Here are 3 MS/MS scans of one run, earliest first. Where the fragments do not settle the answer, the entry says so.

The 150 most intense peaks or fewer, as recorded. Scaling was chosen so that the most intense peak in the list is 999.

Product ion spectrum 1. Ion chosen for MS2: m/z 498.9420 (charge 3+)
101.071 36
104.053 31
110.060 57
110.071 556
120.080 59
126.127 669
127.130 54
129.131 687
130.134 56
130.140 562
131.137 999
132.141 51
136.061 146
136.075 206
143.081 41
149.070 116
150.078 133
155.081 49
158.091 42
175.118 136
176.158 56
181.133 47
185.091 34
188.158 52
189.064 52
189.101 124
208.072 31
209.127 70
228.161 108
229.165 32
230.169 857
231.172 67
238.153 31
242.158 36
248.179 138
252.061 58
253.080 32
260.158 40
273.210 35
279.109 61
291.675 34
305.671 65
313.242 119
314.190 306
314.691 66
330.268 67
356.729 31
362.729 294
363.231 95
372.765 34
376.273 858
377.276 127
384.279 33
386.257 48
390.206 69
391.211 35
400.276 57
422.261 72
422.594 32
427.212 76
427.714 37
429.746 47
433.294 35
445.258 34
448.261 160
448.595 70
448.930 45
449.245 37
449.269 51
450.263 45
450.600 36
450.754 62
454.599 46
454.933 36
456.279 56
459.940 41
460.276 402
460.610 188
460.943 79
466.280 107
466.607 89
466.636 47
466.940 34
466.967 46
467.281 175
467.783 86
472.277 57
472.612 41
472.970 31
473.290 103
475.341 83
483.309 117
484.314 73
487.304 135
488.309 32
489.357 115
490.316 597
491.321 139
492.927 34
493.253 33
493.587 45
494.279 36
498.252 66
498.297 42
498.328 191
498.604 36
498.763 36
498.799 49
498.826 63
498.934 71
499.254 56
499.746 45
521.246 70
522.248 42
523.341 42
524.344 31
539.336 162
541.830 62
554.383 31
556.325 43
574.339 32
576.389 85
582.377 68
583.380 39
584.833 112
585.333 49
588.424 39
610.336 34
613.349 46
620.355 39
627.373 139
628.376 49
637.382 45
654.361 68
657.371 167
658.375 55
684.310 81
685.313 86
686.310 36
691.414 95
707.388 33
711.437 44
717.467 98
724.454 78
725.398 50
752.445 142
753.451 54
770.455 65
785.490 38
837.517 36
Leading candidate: [TMT6plex]-GLSST[Phospho]IHNK[TMT6plex]
Estimated confidence: favoured
Not ruled out: [TMT6plex]-GLSS[Phospho]TIHNK[TMT6plex] [outside chance]
Same sequence; the site is what is uncertain.
Ion assignments (first sequence): 376.273 = y1 | 490.316 = y2 | 627.373 = y3 | 314.190 = y3^2 | 400.276 = b2 | 487.304 = b3 | 574.339 = b4 | 473.290 = y2-NH3 | 556.325 = b4-H2O | 657.371 = b5-H3PO4 | 770.455 = b6-H3PO4 | 466.280 = p-H3PO4^3 | 110.071 = imm(H) | 230.169 = intact tag | 126.127 = reporter | 127.130 = reporter | 129.131 = reporter | 130.134 = reporter | 130.140 = reporter | 131.137 = reporter | 132.141 = reporter 13C | 231.172 = intact tag 13C | 314.691 = y3^2 13C | 377.276 = y1 13C | 488.309 = b3 13C | 491.321 = y2 13C | 628.376 = y3 13C | 658.375 = b5-H3PO4 13C

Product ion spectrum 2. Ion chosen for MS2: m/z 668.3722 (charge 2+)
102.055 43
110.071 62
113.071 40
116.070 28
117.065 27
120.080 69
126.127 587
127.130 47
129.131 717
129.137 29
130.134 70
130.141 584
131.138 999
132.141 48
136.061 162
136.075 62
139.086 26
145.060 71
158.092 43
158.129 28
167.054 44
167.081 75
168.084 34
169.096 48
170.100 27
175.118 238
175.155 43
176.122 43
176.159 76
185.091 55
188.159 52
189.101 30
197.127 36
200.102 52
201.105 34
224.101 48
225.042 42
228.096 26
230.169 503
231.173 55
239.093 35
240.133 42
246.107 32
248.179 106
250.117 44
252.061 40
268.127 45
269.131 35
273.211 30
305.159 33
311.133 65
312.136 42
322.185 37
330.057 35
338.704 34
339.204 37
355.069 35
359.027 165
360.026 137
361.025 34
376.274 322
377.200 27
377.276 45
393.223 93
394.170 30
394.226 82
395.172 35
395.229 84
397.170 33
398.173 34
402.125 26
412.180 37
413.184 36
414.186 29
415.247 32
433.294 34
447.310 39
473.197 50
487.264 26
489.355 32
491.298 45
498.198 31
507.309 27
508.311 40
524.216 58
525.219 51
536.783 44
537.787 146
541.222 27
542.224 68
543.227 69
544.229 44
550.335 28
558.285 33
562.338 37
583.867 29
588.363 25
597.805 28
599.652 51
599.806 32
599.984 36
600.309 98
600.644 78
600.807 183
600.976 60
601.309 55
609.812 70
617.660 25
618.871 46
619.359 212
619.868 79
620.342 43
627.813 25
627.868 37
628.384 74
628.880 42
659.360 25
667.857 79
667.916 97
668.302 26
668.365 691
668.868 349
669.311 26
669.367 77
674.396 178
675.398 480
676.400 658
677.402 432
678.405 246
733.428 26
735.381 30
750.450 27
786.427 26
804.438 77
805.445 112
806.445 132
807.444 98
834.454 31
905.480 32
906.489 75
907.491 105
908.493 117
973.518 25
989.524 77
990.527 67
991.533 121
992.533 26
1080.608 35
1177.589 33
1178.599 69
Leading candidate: unknown

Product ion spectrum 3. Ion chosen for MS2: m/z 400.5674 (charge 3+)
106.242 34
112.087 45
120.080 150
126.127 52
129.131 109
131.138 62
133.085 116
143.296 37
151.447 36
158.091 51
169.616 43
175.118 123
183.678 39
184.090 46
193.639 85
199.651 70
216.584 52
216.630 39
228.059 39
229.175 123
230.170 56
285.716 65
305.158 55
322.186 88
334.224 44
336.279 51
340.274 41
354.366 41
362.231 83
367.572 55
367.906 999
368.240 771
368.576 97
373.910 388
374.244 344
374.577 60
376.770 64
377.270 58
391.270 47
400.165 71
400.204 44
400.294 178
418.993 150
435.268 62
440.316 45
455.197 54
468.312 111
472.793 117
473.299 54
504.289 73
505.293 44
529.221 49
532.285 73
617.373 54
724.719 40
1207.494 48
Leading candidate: [TMT6plex]-RVIS[Phospho]IFR
Estimated confidence: secure
Ion assignments: 175.118 = y1 | 322.186 = y2 | 435.268 = y3 | 193.639 = b1^2 | 158.091 = y1-NH3 | 305.158 = y2-NH3 | 504.289 = y4-H3PO4 | 617.373 = y5-H3PO4 | 468.312 = b2-NH3 | 334.224 = b4-H3PO4^2 | 367.906 = p-H3PO4^3 | 112.087 = imm(R-NH3) | 120.080 = imm(F) | 230.170 = intact tag | 126.127 = reporter | 129.131 = reporter | 131.138 = reporter | 368.240 = p-H3PO4^3 13C | 368.576 = p-H3PO4^3 13C2 | 505.293 = y4-H3PO4 13C

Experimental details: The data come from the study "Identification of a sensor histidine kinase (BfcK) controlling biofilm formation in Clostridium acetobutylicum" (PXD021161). Sampled organism(s): Clostridium acetobutylicum. Phosphoproteomic comparison of Clostridium acetobutylicum strains, including a histidine kinase (bfcK) disruptant that loses biofilm formation, grown in P2 medium. Cells were sampled at 12 h (exponential) and 36 h (solventogenesis) and analysed by TMT-labelled proteomics and phosphoproteomics. Sample conditions: medium: P2 fermentation medium. Proteins were cut into peptides with trypsin. Fragmentation was carried out by HCD, with Q Exactive as the instrument.